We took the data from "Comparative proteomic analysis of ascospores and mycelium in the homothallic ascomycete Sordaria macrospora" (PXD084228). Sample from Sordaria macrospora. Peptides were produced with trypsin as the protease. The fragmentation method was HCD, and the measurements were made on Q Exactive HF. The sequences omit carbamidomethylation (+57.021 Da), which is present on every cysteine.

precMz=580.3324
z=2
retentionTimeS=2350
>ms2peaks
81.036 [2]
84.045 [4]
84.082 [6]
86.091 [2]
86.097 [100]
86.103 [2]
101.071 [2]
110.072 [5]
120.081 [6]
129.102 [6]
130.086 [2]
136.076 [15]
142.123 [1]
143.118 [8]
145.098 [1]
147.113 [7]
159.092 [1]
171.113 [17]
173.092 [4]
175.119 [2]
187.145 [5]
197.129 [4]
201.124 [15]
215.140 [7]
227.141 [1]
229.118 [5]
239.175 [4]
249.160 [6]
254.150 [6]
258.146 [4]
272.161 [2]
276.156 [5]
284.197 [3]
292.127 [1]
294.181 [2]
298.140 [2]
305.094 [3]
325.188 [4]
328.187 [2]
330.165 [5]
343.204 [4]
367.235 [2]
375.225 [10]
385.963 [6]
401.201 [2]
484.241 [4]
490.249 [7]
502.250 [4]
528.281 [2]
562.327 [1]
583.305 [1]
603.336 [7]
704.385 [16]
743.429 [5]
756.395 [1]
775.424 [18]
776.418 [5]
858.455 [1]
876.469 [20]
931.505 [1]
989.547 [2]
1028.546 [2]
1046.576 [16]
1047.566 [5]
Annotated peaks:
y1 +K 147.113
y2 +E 276.156
y3 +V 375.225
y4 +D 490.249
y5 +L 603.336
y6 +T 704.385
y7 +A 775.424
y8 +T 876.469
y9 +L 989.547
y10 +G 1046.576
b2 +IG 171.113
b3 +L 284.197
y1-H2O 129.102
y1-NH3 130.086
y2-H2O 258.146
y8-H2O 858.455
b4-H2O 367.235
a2 143.118
int TA-CO 145.098
int TA 173.092
int LT-CO 187.145
int LT-H2O 197.129
int LD-CO 201.124
int LT 215.140
int LD 229.118
int GLT-H2O 254.150
int GLT 272.161
int LDV 328.187
int TLD 330.165
int ATLD 401.201
imm. E-H2O 84.045
imm. K-NH3 84.082
imm. L/I 86.097
Likeliest peptide: IGLTATLDVEK
Posterior probability: 99%
Calculated monoisotopic mass: 1158.6496 Da
Error: +0.6 ppm
Intensity explained: 76%
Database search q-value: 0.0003
Source protein: N-acetyltransferase domain-containing protein (SMACR_02751, A0A8S8ZFQ5)
Taxon: Sordaria macrospora
Neutral mass: 1158.650 Da
Stretches of unproven order: none